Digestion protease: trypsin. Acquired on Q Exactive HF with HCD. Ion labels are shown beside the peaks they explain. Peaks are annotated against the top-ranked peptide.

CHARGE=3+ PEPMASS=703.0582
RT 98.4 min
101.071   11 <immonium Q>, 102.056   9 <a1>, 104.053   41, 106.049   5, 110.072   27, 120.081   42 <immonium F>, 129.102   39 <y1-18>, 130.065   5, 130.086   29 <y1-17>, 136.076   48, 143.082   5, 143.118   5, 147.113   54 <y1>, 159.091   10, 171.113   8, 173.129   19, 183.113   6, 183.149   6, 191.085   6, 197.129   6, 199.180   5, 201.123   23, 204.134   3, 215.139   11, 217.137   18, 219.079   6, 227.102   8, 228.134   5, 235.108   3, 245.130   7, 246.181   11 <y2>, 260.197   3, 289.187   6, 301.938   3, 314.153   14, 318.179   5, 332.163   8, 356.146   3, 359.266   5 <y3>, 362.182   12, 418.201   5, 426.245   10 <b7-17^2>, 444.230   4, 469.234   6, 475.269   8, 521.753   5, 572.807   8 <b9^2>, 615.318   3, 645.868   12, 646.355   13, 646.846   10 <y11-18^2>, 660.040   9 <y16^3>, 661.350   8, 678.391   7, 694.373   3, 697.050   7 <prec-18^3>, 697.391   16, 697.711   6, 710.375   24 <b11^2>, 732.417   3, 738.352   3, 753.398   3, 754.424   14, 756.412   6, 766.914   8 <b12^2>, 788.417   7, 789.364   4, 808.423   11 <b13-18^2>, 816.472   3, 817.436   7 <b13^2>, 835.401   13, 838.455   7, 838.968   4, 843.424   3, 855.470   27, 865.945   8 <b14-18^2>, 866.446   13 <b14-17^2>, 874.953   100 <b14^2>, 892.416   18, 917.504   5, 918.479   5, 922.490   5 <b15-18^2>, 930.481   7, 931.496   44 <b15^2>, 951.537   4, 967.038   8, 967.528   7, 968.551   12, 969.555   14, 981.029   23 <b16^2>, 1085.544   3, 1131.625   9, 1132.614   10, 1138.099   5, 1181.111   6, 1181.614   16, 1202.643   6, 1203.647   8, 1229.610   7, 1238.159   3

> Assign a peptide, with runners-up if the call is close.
{"ERLLREAEFFQLTDLVK": "99%"}
Probably co-isolated: LSMLSGELEQRASTVAYLTSQLHAAK/4 at m/z 701.87, with b2 201.123, y3 289.187, b3 332.163, y7 754.424, y8 855.470, y9 968.551